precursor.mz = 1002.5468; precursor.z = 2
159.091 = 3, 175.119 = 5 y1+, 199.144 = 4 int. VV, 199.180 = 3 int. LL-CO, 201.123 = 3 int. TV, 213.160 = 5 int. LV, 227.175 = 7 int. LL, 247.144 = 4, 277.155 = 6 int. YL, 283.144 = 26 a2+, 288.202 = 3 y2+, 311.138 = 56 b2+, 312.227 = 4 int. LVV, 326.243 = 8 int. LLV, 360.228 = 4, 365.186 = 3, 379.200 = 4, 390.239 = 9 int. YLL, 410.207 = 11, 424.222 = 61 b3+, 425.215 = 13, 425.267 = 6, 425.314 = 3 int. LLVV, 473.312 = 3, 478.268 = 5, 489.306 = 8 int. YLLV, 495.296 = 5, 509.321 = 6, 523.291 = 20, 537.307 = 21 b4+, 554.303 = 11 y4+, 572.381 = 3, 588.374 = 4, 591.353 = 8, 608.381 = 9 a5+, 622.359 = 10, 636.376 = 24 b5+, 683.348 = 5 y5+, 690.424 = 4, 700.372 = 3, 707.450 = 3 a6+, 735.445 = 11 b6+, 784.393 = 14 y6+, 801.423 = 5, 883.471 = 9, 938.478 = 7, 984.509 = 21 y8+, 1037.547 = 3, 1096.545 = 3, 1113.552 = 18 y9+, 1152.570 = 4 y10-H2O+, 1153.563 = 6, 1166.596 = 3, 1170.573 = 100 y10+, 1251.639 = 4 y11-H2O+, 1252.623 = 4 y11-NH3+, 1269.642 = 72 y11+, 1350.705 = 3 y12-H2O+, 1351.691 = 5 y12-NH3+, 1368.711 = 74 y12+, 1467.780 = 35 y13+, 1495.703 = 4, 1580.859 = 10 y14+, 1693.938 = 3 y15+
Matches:
1. FYLLVVVGETVTEEHLR (confidence 99%)
Modified residues: none | Calculated monoisotopic mass: 2003.0728 Da | Precursor mass error: +3.1 ppm | Explained intensity: 81% | Bond coverage: 13 of 16 | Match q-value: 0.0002 | Protein match: Microtubule-associated protein 1B (Map1b, P15205) | Residues: 37-53 | Protein's organism: Rattus norvegicus | Precursor neutral mass: 2003.079 Da

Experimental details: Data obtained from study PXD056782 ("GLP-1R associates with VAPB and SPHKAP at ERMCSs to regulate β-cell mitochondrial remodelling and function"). Sample: Rattus norvegicus. Conditions of this sample: material: beta cell line (insulinoma cells); extract: anti-FLAG co-immunoprecipitate, on-bead tryptic digest. Proteolytic enzyme: trypsin. Spectra from Q Exactive, fragmentation method HCD.